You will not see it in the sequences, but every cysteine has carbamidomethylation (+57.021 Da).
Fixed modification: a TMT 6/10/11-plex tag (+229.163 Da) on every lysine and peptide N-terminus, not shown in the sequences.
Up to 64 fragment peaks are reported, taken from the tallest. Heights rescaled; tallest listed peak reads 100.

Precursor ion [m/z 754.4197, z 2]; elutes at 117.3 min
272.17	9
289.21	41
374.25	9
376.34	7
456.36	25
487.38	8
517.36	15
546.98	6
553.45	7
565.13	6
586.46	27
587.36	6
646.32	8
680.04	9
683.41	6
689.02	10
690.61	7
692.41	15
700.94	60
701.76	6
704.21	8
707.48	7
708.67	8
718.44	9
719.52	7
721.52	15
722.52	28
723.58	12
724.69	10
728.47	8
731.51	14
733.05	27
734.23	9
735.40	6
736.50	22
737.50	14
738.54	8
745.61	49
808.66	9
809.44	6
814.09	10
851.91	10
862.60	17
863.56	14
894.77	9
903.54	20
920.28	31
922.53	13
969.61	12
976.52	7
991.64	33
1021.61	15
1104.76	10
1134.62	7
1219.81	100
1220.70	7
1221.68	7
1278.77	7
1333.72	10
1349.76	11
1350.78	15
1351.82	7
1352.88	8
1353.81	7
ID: GSIVYLEIDNR
Confidence: very strong, 99%
Lower-ranked matches: none
Modifications: only the fixed ones; Chemical formula: C64[13C]4H111N16[15N]O21; Calculated mass: 1506.8245 Da; Explained intensity: 44%; Cleavages seen: 9 of 10; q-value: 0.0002; Source protein: Neurogenic locus notch homolog protein 1 (NOTCH1, P46531); Location: 1673-1683; Species: Homo sapiens; Observed mass: 1506.825 Da; Order not fixed by the main ion series: Y5-L6
Peak assignments:
272.17	y2-NH3
289.21	y2
374.25	b2
487.38	b3
517.36	y4
586.46	b4
587.36	b4 iso1
646.32	y5
721.52	a5
731.51	b5-H2O
745.61	prec-H2O++
862.60	b6
922.53	y7
991.64	b7
1021.61	y8
1104.76	b8
1134.62	y9
1219.81	b9
1220.70	b9 iso1
1221.68	y10
1333.72	b10

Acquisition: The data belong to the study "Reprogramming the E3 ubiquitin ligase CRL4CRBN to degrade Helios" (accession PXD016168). Sample origin: Homo sapiens. Sample details: run type: fraction series; strain: Jurkat; material: cells; health: T-cell acute lymphoblastic leukemia cell line; time: 4 hours; tmt channels: vehicle (DMSO) x3, ALV1 1 µM, ALV2 1 µM; fraction: 20. The digestion used trypsin. How were the spectra acquired? On Orbitrap Fusion Lumos, using CID. MS2 resolution: low (0.5 m/z tolerance).